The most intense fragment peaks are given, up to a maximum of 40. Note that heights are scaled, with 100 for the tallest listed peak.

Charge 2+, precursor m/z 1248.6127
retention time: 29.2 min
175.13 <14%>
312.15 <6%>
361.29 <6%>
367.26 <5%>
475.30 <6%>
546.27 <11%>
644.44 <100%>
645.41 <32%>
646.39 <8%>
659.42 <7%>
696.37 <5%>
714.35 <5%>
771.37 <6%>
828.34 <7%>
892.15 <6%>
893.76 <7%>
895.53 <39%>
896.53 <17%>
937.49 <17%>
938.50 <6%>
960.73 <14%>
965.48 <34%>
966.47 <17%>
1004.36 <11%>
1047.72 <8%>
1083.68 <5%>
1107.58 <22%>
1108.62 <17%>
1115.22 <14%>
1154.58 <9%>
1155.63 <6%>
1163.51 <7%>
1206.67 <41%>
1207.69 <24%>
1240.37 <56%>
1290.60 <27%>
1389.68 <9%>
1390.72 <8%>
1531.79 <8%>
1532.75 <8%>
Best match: MSIASSHGGHPLDVPDHVIAYHR (prob. 0.99)
Modifications: none | Mass error: -0.8 ppm | Intensity explained: 60%
Marked peaks:
175.13 <14%> (y1)
312.15 <6%> (y2)
361.29 <6%> (unassigned)
367.26 <5%> (unassigned)
475.30 <6%> (y3)
546.27 <11%> (y4)
644.44 <100%> (unassigned)
645.41 <32%> (unassigned)
646.39 <8%> (unassigned)
659.42 <7%> (y5)
696.37 <5%> (b7-H2O)
714.35 <5%> (b7)
771.37 <6%> (b8)
828.34 <7%> (b9)
892.15 <6%> (y16++)
893.76 <7%> (unassigned)
895.53 <39%> (y7)
896.53 <17%> (y7 iso1)
937.49 <17%> (a10)
938.50 <6%> (unassigned)
960.73 <14%> (y17++)
965.48 <34%> (b10)
966.47 <17%> (b10 iso1)
1004.36 <11%> (y18++)
1047.72 <8%> (y19++)
1083.68 <5%> (unassigned)
1107.58 <22%> (y9)
1108.62 <17%> (y9 iso1)
1115.22 <14%> (unassigned)
1154.58 <9%> (unassigned)
1155.63 <6%> (unassigned)
1163.51 <7%> (unassigned)
1206.67 <41%> (y10)
1207.69 <24%> (y10 iso1)
1240.37 <56%> (unassigned)
1290.60 <27%> (b13)
1389.68 <9%> (b14)
1390.72 <8%> (b14 iso1)
1531.79 <8%> (y13)
1532.75 <8%> (y13 iso1)

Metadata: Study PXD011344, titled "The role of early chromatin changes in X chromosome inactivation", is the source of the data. The sample material stems from Mus musculus. Sample details: strain: TX1072 female embryonic stem cell line or derived clone; material: embryonic stem cell nuclear extract; extract: anti-FLAG immunoprecipitation, on-bead digest. The peptides come from proteins digested with trypsin. How were the spectra acquired? On Orbitrap Fusion, using HCD. Expect fragment mass errors of up to 0.5 m/z.